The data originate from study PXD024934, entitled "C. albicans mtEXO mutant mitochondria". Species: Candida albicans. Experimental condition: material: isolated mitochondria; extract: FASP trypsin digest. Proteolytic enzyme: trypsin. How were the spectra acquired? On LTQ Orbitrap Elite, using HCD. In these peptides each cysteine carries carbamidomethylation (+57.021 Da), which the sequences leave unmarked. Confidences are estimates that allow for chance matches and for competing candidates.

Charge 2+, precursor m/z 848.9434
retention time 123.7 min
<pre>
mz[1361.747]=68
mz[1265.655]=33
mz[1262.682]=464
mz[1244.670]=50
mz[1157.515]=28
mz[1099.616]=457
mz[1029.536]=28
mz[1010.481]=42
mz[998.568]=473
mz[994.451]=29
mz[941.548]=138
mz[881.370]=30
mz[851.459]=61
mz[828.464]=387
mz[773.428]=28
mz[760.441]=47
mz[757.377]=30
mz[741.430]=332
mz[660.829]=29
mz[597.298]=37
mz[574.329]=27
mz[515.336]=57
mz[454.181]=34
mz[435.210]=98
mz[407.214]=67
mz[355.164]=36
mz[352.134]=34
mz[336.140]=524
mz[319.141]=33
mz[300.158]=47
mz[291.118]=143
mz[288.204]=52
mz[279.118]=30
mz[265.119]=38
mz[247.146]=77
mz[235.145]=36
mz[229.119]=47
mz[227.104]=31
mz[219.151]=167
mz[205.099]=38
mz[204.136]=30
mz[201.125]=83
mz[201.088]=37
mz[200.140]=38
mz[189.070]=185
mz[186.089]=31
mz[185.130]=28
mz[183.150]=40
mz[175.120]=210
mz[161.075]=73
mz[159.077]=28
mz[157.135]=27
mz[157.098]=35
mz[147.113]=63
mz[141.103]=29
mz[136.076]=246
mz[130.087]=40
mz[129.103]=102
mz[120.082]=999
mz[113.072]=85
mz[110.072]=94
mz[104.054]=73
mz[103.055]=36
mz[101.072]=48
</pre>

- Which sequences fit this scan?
  1. GMFVYTGLSPEQVIR 0.99

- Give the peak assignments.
  175.120 → y1
288.204 → y2
515.336 → y4
741.430 → y6
828.464 → y7
941.548 → y8
998.568 → y9
1099.616 → y10
1262.682 → y11
1361.747 → y12
189.070 → b2
336.140 → b3
435.210 → b4
1244.670 → y11-H2O
161.075 → a2
407.214 → a4
201.125 → int. LS
219.151 → int. FV-CO
227.104 → int. PE
247.146 → int. FV
265.119 → int. YT
279.118 → int. MF
355.164 → int. PEQ
101.072 → immonium Q
104.054 → immonium M
120.082 → immonium F
136.076 → immonium Y
Likely interfering peptide: ASHETPEEIYLGQLSQPQQFLK, charge 3, m/z 848.44; its peaks: y1 147.113, b2 159.077, y6 760.441, b8 881.370, b9 994.451, b10 1157.515